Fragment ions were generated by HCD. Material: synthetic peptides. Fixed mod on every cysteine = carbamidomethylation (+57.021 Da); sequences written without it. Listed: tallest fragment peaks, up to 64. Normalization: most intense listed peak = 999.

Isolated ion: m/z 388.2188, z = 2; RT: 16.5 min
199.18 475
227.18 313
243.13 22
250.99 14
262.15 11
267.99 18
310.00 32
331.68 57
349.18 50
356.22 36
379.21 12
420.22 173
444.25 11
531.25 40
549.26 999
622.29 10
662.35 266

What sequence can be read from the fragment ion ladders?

The precursor, m/z 388.2188 with charge state 2+, has neutral mass 774.423 Da.

For the y series, read from the C-terminus and start from water plus a proton (19.018):
y2 262.15: +243.13 = possibly D + K, or R + S (order not shown)
y3 349.18: +87.03 = S
y4 420.22: +71.04 = A
y5 549.26: +129.04 = E
y6 662.35: +113.09 = L/I
End of the y ladder to MH+: 113.08 = L/I

b ions: N-terminus first, starting mass one proton (1.007):
b2 227.18: +226.17 = possibly L/I + L/I
b3 356.22: +129.04 = E

Together the steps give LLEAS<243.13>, with each open stretch written as its mass. Each L may be isoleucine.

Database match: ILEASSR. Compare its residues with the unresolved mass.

SR weighs 243.133, for the gap of 243.13.
Whole peptide: calculated 774.424 Da, measured 774.423.

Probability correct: 0.99
Fragment assignments: 549.26 (y5) | 199.18 (a2) | 227.18 (b2) | 662.35 (y6) | 420.22 (y4) | 331.68 (y6(2+)) | 349.18 (y3) | 531.25 (y5-H2O) | 356.22 (b3) | 243.13 (internal-LE) | 379.21 (parent-H2O(2+)) | 262.15 (y2)